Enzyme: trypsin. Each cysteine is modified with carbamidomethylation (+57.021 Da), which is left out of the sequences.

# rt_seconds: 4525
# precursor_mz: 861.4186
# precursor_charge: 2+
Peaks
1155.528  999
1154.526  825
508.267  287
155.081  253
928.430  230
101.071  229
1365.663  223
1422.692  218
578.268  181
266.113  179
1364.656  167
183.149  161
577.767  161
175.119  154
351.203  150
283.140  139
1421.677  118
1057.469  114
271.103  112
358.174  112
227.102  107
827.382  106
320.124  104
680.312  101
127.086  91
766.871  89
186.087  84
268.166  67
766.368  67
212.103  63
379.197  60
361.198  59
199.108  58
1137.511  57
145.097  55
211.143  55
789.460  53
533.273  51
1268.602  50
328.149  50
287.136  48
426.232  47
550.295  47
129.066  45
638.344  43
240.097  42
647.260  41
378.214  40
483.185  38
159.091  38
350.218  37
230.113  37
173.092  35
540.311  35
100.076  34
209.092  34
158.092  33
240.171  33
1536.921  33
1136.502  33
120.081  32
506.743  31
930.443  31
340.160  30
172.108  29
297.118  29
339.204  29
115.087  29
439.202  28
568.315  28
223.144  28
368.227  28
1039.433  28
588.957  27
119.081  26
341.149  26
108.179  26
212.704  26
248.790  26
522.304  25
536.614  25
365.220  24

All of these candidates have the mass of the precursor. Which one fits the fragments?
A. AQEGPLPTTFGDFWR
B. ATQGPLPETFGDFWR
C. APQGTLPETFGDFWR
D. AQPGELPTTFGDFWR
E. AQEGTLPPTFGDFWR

Option B.

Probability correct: 99%
Ion assignments: 101.071 Imm-Q, 120.081 Imm-F, 145.097 a2, 155.081 b2-H2O, 158.092 y1-NH3, 159.091 Imm-W, 173.092 b2, 175.119 y1, 183.149 int. PL-CO, 186.087 int. QG, 199.108 int. PE-CO, 209.092 int. PE-H2O, 211.143 int. PL, 212.103 int. TQ-H2O, 227.102 int. PE, 230.113 int. TQ, 268.166 int. GPL, 283.140 b3-H2O, 287.136 int. TQG, 320.124 int. FGD, 328.149 int. PET, 340.160 b4-H2O, 341.149 b4-NH3, 358.174 b4, 361.198 y2, 365.220 int. GPLP, 508.267 y3, 540.311 a6, 550.295 b6-H2O, 568.315 b6, 577.767 y9²⁺, 578.268 y9²⁺ iso1, 680.312 y5, 766.368 y13-H2O²⁺, 766.871 y13-H2O²⁺ iso1, 827.382 y6, 928.430 y7, 1057.469 y8, 1136.502 y9-H2O, 1137.511 y9-NH3, 1154.526 y9, 1155.528 y9 iso1, 1364.656 y11, 1365.663 y11 iso1, 1421.677 y12